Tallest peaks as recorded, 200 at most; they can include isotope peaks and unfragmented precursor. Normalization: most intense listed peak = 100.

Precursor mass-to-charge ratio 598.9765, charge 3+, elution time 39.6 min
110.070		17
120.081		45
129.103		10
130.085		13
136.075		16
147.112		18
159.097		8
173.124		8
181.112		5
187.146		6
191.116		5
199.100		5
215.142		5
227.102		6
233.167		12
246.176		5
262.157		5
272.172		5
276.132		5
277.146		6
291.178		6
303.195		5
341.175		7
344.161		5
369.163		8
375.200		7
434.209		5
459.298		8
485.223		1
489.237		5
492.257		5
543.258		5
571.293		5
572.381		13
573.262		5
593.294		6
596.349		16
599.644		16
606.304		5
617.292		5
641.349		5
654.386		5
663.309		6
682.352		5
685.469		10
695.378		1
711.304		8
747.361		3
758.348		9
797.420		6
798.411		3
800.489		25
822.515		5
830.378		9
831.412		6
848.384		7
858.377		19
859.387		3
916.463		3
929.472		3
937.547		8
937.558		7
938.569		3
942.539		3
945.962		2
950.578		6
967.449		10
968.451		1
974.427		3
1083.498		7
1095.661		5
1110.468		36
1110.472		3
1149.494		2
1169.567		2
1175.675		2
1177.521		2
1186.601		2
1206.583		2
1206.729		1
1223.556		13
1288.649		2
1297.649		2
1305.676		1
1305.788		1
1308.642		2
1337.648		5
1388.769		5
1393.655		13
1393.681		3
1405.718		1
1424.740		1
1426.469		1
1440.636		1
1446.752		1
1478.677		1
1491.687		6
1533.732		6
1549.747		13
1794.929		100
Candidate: FDREYFHDLLGVGVK
Chance of being right: 0.99
Modifications: none; Molecular formula: C84H123N21O23; Calculated mass: 1793.9101 Da; Intensity explained: 52%; Cleavages seen: 9 of 14; Order not shown by the fragments: F1-Y5, V12-G13
Matched peaks: 1794.93 -> p, 120.08 -> F immonium, 1110.47 -> b8, 800.49 -> y8, 858.38 -> b6, 147.11 -> y1, 110.07 -> H immonium, 136.08 -> Y immonium, 1549.75 -> b13, 1223.56 -> b9, 130.09 -> y1-NH3, 572.38 -> y6, 1393.66 -> b11, 129.10 -> y1-H2O, 685.47 -> y7, 937.55 -> y9, 459.30 -> y5, 711.30 -> b5, 593.29 -> p-NH3(3+), 246.18 -> y2, 859.39 -> b6 isotope

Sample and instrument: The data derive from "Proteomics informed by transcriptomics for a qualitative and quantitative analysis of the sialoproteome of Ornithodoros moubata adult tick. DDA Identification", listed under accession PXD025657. The biological material was derived from Ornithodoros moubata. Saliva pooled per sample, in-solution trypsin digestion after DTT reduction and iodoacetamide alkylation; nanoLC C18 gradient 7-40% ACN over 45 min; TripleTOF 6600+ in DDA positive mode. Recorded for this sample: material: saliva; time: adult. Digestion was done with trypsin. Spectra were acquired on TripleTOF 6600.